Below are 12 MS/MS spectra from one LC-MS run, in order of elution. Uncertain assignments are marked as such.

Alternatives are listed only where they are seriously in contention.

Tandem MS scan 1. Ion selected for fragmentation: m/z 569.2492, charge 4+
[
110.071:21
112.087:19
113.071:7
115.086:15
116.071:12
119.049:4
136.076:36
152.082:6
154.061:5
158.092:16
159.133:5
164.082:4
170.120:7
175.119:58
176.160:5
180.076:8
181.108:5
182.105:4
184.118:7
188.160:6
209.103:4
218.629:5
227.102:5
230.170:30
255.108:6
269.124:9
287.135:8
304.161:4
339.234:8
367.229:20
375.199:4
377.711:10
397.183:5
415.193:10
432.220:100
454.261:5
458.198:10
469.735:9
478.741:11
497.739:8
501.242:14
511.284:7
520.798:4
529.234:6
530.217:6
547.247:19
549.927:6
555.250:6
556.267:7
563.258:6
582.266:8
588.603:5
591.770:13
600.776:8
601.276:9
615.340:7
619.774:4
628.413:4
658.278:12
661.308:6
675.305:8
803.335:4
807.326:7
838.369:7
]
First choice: [TMT6plex]-HSGSRSDEDRY[Phospho]QNGAER isolated at M+1 (0.80)
Observed mass: 2272.968 Da (M+1 peak)
Annotated peaks:
y4	432.220
y1	175.119
Y immonium	136.076
cleaved tag	230.170
H immonium	110.071
b1	367.229
R-NH3 immonium	112.087
y1-NH3	158.092
b9-H2O^2	591.770
b7^2	478.741
y4-NH3	415.193
b5^2	377.711
b7-H2O^2	469.735
b9^2 M+1	601.276
a1	339.234
y2-NH3	287.135
b9^2	600.776
b3	511.284
b1^2	184.118
y5-NH3	529.234
b2	454.261
b2-H2O^2	218.629
y2	304.161
y3	375.199

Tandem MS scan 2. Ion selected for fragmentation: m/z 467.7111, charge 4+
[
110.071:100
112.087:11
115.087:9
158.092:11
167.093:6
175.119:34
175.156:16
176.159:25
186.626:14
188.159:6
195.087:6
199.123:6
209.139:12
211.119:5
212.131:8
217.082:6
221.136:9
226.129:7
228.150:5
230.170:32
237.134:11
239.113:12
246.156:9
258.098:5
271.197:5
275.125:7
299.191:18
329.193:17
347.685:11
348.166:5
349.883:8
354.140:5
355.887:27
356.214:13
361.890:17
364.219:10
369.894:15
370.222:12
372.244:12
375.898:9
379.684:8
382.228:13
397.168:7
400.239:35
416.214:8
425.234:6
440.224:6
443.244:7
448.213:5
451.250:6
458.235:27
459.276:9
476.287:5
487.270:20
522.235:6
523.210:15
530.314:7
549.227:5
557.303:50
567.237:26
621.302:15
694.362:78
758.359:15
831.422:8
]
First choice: [TMT6plex]-S[Phospho]TSATDTHHVEM[Oxidation]AR (0.95)
Theoretical neutral mass: 1866.8134 Da | Intensity explained: 57% | Observed mass: 1866.815 Da
Annotated peaks:
H immonium	110.071
y6-CH4SO	694.362
y5-CH4SO	557.303
b2-H3PO4	400.239
y1	175.119
cleaved tag	230.170
y4-CH4SO	458.235
b3-H2O	567.237
b3-H3PO4	487.270
y3-CH4SO	329.193
y6	758.359
y5	621.302
R-NH3 immonium	112.087
y1-NH3	158.092
y6-CH4SO^2	347.685
y2	246.156
y7-CH4SO^2	416.214
y7-CH4SO	831.422
y6^2	379.684
b1	397.168
y4	522.235
int. DTH	354.140
y7^2	448.213

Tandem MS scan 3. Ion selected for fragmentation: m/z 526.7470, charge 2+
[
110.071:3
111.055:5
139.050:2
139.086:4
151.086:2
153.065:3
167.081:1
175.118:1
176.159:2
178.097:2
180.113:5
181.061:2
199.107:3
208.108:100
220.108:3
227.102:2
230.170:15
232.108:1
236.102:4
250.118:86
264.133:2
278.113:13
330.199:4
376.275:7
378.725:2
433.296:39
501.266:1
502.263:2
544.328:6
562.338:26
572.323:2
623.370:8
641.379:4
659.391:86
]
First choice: [Acetyl]-SS[Phospho]PPEGK[TMT6plex] (0.90) or [Acetyl]-S[Phospho]SPPEGK[TMT6plex] (0.10)
Theoretical neutral mass: 1051.4790 Da | Intensity explained: 42% | Observed mass: 1051.479 Da
Annotated peaks, taking the likeliest candidate:
y4	659.391
y2	433.296
y3	562.338
cleaved tag	230.170
y1	376.275
y3-H2O	544.328
y4^2	330.199
y4-H2O	641.379
y5^2	378.725

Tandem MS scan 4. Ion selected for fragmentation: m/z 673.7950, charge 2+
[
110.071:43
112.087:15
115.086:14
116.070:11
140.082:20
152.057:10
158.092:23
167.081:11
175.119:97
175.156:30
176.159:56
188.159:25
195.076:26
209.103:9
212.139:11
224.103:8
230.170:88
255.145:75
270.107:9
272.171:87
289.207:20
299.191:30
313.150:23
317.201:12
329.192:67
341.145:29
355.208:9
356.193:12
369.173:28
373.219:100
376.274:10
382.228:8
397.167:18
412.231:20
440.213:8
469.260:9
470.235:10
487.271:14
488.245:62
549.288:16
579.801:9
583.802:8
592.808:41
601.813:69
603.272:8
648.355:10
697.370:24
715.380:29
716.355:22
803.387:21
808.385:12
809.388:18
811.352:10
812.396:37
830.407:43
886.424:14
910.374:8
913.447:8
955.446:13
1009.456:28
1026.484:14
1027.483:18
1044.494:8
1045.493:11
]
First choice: [TMT6plex]-S[Phospho]M[Oxidation]SIDDTPR (0.95) or [TMT6plex]-SM[Oxidation]S[Phospho]IDDTPR (0.05)
Theoretical neutral mass: 1345.5788 Da | Intensity explained: 42% | Observed mass: 1345.575 Da
Annotated peaks, taking the likeliest candidate:
y3	373.219
y1	175.119
cleaved tag	230.170
y2	272.171
y2-NH3	255.145
y4	488.245
a1	369.173
y1-NH3	158.092
y6	716.355
y7	803.387
b1	397.167
R-NH3 immonium	112.087
y8-CH4SO	886.424
y3-NH3	356.193
y4-H2O	470.235
y3-H2O	355.208
b6-CH4SO	910.374
y5	603.272

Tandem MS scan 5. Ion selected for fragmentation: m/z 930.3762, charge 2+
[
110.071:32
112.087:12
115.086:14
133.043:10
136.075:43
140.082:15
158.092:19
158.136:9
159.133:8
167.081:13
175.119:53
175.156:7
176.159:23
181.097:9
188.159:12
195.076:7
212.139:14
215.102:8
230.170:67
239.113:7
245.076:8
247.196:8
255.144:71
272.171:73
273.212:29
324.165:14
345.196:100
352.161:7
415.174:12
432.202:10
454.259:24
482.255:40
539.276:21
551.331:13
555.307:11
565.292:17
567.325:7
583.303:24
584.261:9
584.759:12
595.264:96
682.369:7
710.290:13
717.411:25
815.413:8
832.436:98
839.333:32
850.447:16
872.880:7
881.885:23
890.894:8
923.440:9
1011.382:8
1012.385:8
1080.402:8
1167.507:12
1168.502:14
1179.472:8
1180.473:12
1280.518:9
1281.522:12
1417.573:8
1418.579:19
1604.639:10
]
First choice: [TMT6plex]-DHTVS[Phospho]GDEDYC[Carbamidomethyl]PR (0.99)
Theoretical neutral mass: 1858.7396 Da | Intensity explained: 66% | Observed mass: 1858.738 Da
Annotated peaks:
b1	345.196
y4	595.264
y2	272.171
y2-NH3	255.144
cleaved tag	230.170
y1	175.119
Y immonium	136.075
b2	482.255
y6	839.333
H immonium	110.071
a2	454.259
b3	583.303
y1-NH3	158.092
b3-H2O	565.292
b9-H3PO4 M+1	1168.502
y5	710.290
b9-H3PO4	1167.507
R-NH3 immonium	112.087
y11-H3PO4 M+1	1281.522
b9-H3PO4^2 M+1	584.759
y3-NH3	415.174
a3	555.307
C(cam) immonium	133.043
y3	432.202
b7-H3PO4	923.440
y11-H3PO4	1280.518
b9-H3PO4^2	584.261
y8 M+1	1012.385
y12-H3PO4	1417.573
y9-H3PO4	1080.402
y10-H3PO4	1179.472
int. DE	245.076
y8	1011.382
int. HT	239.113
b4	682.369

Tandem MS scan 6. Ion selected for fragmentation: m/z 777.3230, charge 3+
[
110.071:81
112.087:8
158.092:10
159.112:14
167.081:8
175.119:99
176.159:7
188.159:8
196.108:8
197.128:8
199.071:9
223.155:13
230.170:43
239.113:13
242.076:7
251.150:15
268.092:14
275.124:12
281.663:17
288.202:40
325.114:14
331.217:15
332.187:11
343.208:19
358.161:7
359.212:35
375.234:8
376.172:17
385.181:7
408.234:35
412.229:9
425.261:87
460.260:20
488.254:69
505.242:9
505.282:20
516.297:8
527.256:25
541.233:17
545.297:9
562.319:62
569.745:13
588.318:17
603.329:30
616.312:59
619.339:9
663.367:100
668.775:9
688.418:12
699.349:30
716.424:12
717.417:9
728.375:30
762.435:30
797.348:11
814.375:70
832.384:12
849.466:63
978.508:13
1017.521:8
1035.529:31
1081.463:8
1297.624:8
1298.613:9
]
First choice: [TMT6plex]-EEQTDT[Phospho]S[Phospho]DGESVTHHIR (0.85) or [TMT6plex]-EEQT[Phospho]DTS[Phospho]DGESVTHHIR (0.10)
Theoretical neutral mass: 2328.9464 Da | Intensity explained: 75% | Observed mass: 2328.947 Da
Annotated peaks, taking the likeliest candidate:
y5	663.367
y1	175.119
y3	425.261
H immonium	110.071
b5-H2O	814.375
b2	488.254
y7	849.466
y4	562.319
b3	616.312
cleaved tag	230.170
y2	288.202
y3-NH3	408.234
b1	359.212
y9	1035.529
b4-H2O	699.349
y6	762.435
a2	460.260
y4^2	281.663
a3	588.318
int. THH	376.172
int. HI	251.150
a1	331.217
int. HI-CO	223.155
int. TH	239.113
y8	978.508
b5	832.384
int. HH	275.124
y5^2	332.187
y1-NH3	158.092
y4-NH3	545.297
R-NH3 immonium	112.087
y9-H2O	1017.521
int. THH-H2O	358.161

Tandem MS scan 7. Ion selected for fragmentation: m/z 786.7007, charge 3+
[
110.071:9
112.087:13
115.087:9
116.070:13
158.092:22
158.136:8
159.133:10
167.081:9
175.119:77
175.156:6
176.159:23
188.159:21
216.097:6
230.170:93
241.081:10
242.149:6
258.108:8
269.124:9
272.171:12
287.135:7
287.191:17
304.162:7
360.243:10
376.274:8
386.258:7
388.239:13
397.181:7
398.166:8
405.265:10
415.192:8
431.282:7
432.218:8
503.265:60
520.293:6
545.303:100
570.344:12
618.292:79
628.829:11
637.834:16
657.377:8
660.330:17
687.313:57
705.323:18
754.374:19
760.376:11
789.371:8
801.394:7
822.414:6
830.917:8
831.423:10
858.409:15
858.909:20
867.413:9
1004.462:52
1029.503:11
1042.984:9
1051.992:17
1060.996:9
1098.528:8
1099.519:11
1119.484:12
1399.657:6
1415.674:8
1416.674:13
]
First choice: [TMT6plex]-GTDDS[Phospho]PK[TMT6plex]DSQEDLQER (0.99)
Theoretical neutral mass: 2357.0790 Da | Intensity explained: 66% | Observed mass: 2357.080 Da
Annotated peaks:
y4	545.303
cleaved tag	230.170
b4	618.292
y1	175.119
b3	503.265
b5-H3PO4	687.313
y8	1004.462
y1-NH3	158.092
b12-H3PO4^2 M+1	858.909
y5	660.330
b1	287.191
b12-H3PO4^2	858.409
b2	388.239
R-NH3 immonium	112.087
int. PK[TMT6plex]D	570.344
y9	1119.484
b8-H3PO4^2	628.829
a2	360.243
int. QE	258.108
y3	432.218
y6	789.371
y3-NH3	415.192
int. PK[TMT6plex]DS	657.377
y2	304.162
y2-NH3	287.135
int. SQ	216.097
int. LQ	242.149

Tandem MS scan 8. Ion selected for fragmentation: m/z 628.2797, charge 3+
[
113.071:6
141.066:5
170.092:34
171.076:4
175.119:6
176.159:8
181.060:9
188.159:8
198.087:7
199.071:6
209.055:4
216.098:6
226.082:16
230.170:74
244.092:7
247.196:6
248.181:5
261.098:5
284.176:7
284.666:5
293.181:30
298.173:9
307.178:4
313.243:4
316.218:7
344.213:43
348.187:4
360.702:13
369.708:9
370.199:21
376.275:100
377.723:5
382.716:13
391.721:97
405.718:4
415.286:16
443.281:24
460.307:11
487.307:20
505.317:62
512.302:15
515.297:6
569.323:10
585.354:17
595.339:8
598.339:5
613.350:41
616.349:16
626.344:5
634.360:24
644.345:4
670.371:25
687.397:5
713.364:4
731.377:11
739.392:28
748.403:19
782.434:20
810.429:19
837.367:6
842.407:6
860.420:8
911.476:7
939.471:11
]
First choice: [TMT6plex]-NVS[Phospho]TGS[Phospho]AENEEK[TMT6plex] (0.90) or [TMT6plex]-NVST[Phospho]GS[Phospho]AENEEK[TMT6plex] (0.10)
Theoretical neutral mass: 1881.8164 Da | Intensity explained: 52% | Observed mass: 1881.817 Da
Annotated peaks, taking the likeliest candidate:
y1	376.275
cleaved tag	230.170
y2	505.317
b1	344.213
b4-H3PO4	613.350
b5-H3PO4	670.371
b2	443.281
y3	634.360
y2-H2O	487.307
y4	748.403
y3-H2O	616.349
a2	415.286
int. EN-H2O	226.082
b3-H3PO4	512.302
y4-NH3	731.377
y5-NH3	860.420
int. EN	244.092
a1	316.218
int. EN-CO	216.098
b6-H3PO4	837.367

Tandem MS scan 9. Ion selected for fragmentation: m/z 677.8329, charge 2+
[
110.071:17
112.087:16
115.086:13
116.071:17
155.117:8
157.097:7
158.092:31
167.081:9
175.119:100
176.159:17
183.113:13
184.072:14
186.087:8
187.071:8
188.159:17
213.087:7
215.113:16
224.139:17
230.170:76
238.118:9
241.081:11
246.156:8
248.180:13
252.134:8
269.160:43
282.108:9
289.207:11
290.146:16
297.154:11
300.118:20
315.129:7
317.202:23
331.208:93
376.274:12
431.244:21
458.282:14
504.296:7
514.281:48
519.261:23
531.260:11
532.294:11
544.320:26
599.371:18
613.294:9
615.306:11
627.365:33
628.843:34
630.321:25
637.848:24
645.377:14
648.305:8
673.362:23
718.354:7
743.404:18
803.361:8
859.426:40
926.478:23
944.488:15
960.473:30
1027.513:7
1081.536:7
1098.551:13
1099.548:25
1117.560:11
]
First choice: [TMT6plex]-SNT[Phospho]LPSDVGR (0.98)
Theoretical neutral mass: 1353.6492 Da | Intensity explained: 48% | Observed mass: 1353.651 Da
Annotated peaks:
y1	175.119
y3	331.208
cleaved tag	230.170
b3-H3PO4	514.281
precursor-H3PO4^2	628.843
b4-H3PO4	627.365
y1-NH3	158.092
y6	630.321
b7-H3PO4	926.478
b1	317.202
b2	431.244
int. PSD	300.118
y7	743.404
y2-NH3	215.113
R-NH3 immonium	112.087
a1	289.207
y6-NH3	613.294
int. PSD-H2O	282.108

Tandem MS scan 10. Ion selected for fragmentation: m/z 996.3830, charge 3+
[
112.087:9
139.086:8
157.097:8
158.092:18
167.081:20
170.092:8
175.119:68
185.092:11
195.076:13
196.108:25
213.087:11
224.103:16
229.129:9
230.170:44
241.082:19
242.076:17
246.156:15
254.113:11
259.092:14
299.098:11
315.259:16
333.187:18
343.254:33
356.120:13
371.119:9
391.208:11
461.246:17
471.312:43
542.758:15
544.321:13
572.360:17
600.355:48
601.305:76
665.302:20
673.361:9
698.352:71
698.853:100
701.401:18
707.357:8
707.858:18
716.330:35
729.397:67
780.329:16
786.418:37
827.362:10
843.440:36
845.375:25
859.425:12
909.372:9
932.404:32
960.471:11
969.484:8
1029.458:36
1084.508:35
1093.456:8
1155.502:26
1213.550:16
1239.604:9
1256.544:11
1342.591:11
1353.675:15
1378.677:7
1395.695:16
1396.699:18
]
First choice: [TMT6plex]-LQEEGGGS[Phospho]DEEETGS[Phospho]PSEDGM[Oxidation]QSAR (0.75) or [TMT6plex]-LQEEGGGS[Phospho]DEEET[Phospho]GSPSEDGM[Oxidation]QSAR (0.25)
Observed mass: 2986.127 Da
Annotated peaks, taking the likeliest candidate:
y6-CH4SO	601.305
y1	175.119
b4	729.397
b3	600.355
cleaved tag	230.170
b2	471.312
b5	786.418
b6	843.440
y10-CH4SO	1029.458
y7-CH4SO	716.330
b9-H3PO4	1084.508
b1	343.254
y9-CH4SO	932.404
y8-CH4SO	845.375
y6	665.302
y1-NH3	158.092
a4	701.401
y3	333.187
a3	572.360
y4	461.246
y7	780.329
b10-H3PO4	1213.550
a1	315.259
y2	246.156
b11-H3PO4	1342.591
y2-NH3	229.129
R-NH3 immonium	112.087
y8	909.372
b8-H3PO4	969.484
y10	1093.456

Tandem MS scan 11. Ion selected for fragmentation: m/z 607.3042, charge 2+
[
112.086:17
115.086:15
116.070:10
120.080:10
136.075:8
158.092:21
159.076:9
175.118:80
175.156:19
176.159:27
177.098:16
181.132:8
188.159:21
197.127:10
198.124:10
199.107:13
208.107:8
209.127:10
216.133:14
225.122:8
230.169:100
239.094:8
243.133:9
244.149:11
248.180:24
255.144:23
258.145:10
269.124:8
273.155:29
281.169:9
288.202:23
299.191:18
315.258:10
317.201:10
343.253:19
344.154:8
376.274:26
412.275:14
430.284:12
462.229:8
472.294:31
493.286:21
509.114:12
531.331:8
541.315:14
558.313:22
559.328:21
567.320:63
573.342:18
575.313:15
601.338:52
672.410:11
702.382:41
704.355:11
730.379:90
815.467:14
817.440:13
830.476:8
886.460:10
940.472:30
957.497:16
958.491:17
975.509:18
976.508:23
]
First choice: [TMT6plex]-S[Phospho]LEITGER (0.99)
Theoretical neutral mass: 1212.5954 Da | Intensity explained: 25% | Observed mass: 1212.594 Da
Annotated peaks:
cleaved tag	230.169
y1	175.118
precursor-H3PO4^2	558.313
y1-NH3	158.092
R-NH3 immonium	112.086
y5	575.313
b2-H3PO4	412.275
b3-H3PO4	541.315
y7	817.440
y6	704.355
y4	462.229
y3-NH3	344.154

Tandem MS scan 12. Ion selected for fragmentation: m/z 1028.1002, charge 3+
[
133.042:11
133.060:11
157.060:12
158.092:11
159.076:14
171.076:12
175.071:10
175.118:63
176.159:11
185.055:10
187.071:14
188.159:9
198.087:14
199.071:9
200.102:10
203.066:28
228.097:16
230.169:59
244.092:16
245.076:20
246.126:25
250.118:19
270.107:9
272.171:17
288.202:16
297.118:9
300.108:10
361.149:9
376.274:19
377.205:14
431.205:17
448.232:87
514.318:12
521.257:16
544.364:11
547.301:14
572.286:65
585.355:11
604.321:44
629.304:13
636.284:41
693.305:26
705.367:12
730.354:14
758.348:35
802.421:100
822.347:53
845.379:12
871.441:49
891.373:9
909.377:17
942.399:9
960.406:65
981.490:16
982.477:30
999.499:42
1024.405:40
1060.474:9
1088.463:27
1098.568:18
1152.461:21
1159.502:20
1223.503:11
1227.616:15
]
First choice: [TMT6plex]-M[Oxidation]GSDGESDQASGTSSDEVQS[Phospho]PTGVC[Carbamidomethyl]LR (0.99)
Theoretical neutral mass: 3081.2743 Da | Intensity explained: 79% | Observed mass: 3081.279 Da
Annotated peaks:
y7	802.421
y3	448.232
b8-CH4SO	960.406
b4-CH4SO	572.286
y1	175.118
cleaved tag	230.169
b6	822.347
y8-H3PO4	871.441
y5	604.321
y9-H3PO4	999.499
b4	636.284
b8	1024.405
b6-CH4SO	758.348
int. SD	203.066
b9-CH4SO	1088.463
b5	693.305
b9	1152.461
int. DE	245.076
b10-CH4SO	1159.502
y10-H3PO4	1098.568
b7	909.377
y3-NH3	431.205
b3	521.257
y2	288.202
int. DQ	244.092
y11-H3PO4	1227.616
int. GE	187.071
y4	547.301
b1	377.205
int. AS	159.076
b5-CH4SO	629.304
y6	705.367
b7-CH4SO	845.379
int. SS-H2O	157.060
y1-NH3	158.092
b10	1223.503
C(cam) immonium	133.042
int. SS	175.071
int. SD-H2O	185.055
int. QA	200.102
b7-H2O	891.373

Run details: The origin of the sample is Homo sapiens. Recorded for this sample: strain: KKU-100; material: biliary tract cancer cells; extract: IMAC phosphopeptide enrichment. The protein sample was treated with trypsin for digestion. Recorded on Q Exactive.